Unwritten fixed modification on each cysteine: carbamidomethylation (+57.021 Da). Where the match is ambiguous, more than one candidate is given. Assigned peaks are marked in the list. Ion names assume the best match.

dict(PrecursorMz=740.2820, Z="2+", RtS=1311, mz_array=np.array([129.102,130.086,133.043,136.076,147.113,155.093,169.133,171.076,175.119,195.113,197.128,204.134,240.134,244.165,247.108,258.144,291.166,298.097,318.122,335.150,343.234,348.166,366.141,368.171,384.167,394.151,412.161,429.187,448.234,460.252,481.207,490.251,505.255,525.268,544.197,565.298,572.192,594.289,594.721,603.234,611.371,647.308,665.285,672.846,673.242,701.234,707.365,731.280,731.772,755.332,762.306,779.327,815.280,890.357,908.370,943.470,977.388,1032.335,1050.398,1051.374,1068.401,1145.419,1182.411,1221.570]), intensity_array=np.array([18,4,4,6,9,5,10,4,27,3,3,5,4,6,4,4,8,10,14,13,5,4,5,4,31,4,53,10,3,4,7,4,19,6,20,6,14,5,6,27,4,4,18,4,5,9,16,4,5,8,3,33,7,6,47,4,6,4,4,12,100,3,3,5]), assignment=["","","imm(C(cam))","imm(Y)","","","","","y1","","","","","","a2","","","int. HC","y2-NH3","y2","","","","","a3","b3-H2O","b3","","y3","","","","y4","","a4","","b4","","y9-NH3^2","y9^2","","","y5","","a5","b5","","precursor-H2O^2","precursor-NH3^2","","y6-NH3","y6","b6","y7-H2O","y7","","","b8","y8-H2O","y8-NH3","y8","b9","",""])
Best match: [-17.0265]-QYHCENCGICR
Probability: 0.99
Modifications: cyclisation to pyroglutamate on the N-terminus
Chemical formula: C58H86N20O20S3
Precursor mass error: +0.3 ppm
Matched intensity: 72%
From protein: RING finger and CHY zinc finger domain-containing protein 1 (RCHY1, Q96PM5)
Residues: 99-109
Taxon: Homo sapiens
Observed mass: 1478.549 Da
Stretches of unproven order: Q1-Y2

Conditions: The sample material stems from Homo sapiens. Experimental condition: clinical group: histologically normal; time: fetal; material: heart; extract: basic reversed-phase peptide fractionation; method: basic reversed-phase fractionation, LTQ Orbitrap Elite; fraction: 02. Enzyme: trypsin. The fragmentation method was HCD.